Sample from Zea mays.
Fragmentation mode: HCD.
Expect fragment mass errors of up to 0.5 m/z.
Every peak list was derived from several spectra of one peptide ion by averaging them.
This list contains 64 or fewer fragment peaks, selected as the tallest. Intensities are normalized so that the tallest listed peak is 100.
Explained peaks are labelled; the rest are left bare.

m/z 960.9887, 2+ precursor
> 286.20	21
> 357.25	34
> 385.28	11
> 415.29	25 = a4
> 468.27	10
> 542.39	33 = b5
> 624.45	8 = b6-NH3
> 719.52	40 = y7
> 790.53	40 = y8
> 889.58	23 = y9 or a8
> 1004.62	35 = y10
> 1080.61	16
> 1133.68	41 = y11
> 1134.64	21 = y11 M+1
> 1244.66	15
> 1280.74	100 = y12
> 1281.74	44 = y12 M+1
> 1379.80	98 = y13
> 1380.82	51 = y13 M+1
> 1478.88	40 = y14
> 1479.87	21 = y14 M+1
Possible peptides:
  GQAWVVFEDVASATEALK (confidence 90%)